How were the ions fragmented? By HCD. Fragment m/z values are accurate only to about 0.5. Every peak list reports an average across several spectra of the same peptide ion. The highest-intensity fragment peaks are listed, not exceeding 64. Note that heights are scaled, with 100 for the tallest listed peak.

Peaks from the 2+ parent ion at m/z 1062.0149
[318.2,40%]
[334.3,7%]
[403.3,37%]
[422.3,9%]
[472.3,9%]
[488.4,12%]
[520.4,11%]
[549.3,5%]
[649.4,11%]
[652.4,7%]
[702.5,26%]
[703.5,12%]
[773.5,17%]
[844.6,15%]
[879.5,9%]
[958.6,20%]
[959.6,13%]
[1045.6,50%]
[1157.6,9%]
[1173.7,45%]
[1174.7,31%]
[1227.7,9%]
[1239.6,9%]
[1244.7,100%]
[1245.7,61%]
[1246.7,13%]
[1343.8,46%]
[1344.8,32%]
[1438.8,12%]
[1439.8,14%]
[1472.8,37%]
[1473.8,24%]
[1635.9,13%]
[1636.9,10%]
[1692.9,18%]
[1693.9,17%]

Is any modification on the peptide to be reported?
Modifications to report: none.

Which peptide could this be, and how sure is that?
MADLGYEVAQSNAAWILDR (almost certain)

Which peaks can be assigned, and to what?
1244.7 is y_11, 1245.7 is y_11 isotope, 1045.6 is y_9, 1343.8 is y_12, 1173.7 is y_10, 318.2 is b_3, 1472.8 is y_13, 403.3 is y_3, 1344.8 is y_12 isotope, 1174.7 is y_10 isotope, 702.5 is y_5, 1473.8 is y_13 isotope, 958.6 is y_8, 1692.9 is y_15, 1693.9 is y_15 isotope, 773.5 is y_6, 844.6 is y_7, 959.6 is y_8 isotope, 1635.9 is y_14, 703.5 is y_5 isotope, 488.4 is b_5, 1636.9 is y_14 isotope, 1227.7 is y_11-NH3, 879.5 is b_8